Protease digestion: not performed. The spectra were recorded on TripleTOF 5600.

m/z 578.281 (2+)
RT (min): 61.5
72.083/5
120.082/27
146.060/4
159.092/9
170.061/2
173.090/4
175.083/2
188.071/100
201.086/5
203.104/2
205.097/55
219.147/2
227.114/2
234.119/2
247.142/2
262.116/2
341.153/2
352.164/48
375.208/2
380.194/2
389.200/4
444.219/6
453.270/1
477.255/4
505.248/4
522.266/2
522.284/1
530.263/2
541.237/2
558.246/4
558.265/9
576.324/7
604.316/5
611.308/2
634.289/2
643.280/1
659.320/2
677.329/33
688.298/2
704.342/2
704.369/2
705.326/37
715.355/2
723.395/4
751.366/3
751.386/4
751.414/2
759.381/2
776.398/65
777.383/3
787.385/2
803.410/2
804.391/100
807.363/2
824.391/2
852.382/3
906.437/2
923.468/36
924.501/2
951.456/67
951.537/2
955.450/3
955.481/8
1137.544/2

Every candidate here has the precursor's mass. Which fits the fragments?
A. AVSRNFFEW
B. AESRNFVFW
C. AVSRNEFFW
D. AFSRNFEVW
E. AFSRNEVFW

AESRNFVFW, option B.

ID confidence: 0.99
Explained peaks: 72.083 imm V; 120.082 imm F; 159.092 imm W; 173.090 a2; 201.086 b2; 205.097 y1; 219.147 FV-CO internal; 234.119 NF-CO internal; 247.142 FV internal; 262.116 NF internal; 352.164 y2; 444.219 b4; 505.248 SRNF internal; 530.263 a5; 541.237 b5-NH3; 558.265 b5; 677.329 a6; 688.298 b6-NH3; 705.326 b6; 776.398 a7; 787.385 b7-NH3; 804.391 b7; 923.468 a8; 951.456 b8; 955.481 y7